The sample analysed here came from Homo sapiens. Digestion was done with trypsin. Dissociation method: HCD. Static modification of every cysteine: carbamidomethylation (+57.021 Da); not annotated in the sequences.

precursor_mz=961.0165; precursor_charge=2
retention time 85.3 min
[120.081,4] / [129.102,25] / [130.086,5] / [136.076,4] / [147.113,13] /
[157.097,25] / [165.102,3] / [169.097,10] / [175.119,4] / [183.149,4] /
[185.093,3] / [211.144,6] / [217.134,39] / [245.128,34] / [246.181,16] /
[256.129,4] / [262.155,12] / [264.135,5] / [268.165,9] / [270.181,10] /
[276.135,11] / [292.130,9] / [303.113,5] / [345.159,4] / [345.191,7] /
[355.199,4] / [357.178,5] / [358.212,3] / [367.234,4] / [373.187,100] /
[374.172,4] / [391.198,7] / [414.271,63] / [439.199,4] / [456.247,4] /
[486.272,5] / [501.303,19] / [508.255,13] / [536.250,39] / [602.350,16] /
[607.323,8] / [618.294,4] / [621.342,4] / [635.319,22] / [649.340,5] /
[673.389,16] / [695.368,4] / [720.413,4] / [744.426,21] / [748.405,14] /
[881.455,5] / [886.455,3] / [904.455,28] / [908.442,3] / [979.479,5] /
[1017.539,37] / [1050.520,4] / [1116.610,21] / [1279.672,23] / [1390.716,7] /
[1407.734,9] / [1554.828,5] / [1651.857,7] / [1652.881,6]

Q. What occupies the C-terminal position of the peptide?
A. Lysine, K.

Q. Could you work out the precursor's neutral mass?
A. 1920.018 Da, found by subtracting 1.00728 from the m/z and multiplying the difference by 2.

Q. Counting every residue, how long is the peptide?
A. The peptide has 17 residues.

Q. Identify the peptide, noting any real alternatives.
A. [Carbamyl]-ILPFQYVLCAATSPAVK (very high)

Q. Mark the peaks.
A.
y_1	147.113
y_2	246.181
y_4	414.271
y_5	501.303
y_6	602.350
y_7	673.389
y_8	744.426
y_9	904.455
y_10	1017.539
y_11	1116.610
y_12	1279.672
y_13	1407.734
y_15	1651.857
b_1	157.097
b_2	270.181
b_3	367.234
y_1-NH3	130.086
y_13-NH3	1390.716
y_13-H2O++	695.368
a_1	129.102
internal-PA	169.097
internal-LP-CO	183.149
internal-SP	185.093
internal-LP	211.144
internal-PF-CO	217.134
internal-PF	245.128
internal-SPA	256.129
internal-QY-CO	264.135
internal-PAV	268.165
internal-FQ	276.135
internal-QY	292.130
internal-CAA	303.113
internal-LCA	345.159
internal-SPAV	355.199
internal-ATSP	357.178
internal-LPF	358.212
internal-PFQ	373.187
internal-QYV	391.198
internal-FQY	439.199
internal-LPFQ	486.272
internal-PFQY	536.250
internal-PFQYV	635.319
internal-PFQYVL	748.405
F immonium	120.081
Y immonium	136.076

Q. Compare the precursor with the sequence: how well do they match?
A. Calculated m/z: 961.0162; error: +0.3 ppm.